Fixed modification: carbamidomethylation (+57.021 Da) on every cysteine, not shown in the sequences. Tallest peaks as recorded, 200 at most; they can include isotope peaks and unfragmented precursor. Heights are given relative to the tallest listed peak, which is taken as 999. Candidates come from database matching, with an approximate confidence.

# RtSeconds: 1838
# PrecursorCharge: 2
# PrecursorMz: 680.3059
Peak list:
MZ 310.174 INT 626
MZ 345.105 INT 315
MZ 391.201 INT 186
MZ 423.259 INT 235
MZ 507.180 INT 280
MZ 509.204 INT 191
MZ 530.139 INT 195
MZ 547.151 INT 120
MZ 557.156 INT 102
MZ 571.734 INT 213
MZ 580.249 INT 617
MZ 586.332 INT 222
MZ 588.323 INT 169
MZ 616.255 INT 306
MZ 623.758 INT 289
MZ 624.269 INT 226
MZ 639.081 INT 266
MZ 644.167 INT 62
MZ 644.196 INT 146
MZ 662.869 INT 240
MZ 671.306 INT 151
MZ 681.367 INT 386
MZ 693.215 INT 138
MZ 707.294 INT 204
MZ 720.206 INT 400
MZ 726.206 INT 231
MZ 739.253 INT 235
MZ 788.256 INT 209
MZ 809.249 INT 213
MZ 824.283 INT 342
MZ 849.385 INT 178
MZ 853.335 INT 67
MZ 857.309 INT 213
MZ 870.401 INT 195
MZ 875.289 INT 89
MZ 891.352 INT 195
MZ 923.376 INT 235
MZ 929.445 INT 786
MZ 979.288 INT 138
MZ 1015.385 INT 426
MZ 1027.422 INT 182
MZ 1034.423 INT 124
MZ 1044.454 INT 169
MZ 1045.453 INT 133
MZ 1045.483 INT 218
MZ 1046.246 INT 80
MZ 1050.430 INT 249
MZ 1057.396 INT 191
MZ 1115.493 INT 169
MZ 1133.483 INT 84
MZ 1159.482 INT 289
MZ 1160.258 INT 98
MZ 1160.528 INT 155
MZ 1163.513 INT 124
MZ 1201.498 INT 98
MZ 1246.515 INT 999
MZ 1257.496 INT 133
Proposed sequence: ISN[Deamidated]DNDNYLYK
Chance of being right: 0.98
PTMs: deamidation on N3; Precursor error: -1.3 ppm; Bonds covered: 6 of 10; Neutral mass: 1358.597 Da
Peaks accounted for: 310.174 (y2) | 423.259 (y3) | 507.180 (internal-NDNY) | 571.734 (y9-NH3++) | 580.249 (y9++) | 623.758 (y10++) | 671.306 (p-H2O++) | 929.445 (y7) | 1027.422 (y8-NH3) | 1044.454 (y8) | 1045.453 (y8 isotope) | 1050.430 (b9) | 1159.482 (y9) | 1246.515 (y10)

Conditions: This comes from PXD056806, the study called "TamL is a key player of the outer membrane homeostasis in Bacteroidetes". The biological material was derived from Flavobacterium johnsoniae. Experimental condition: medium: CYE medium. Cleavage enzyme: trypsin. Spectra from timsTOF Pro.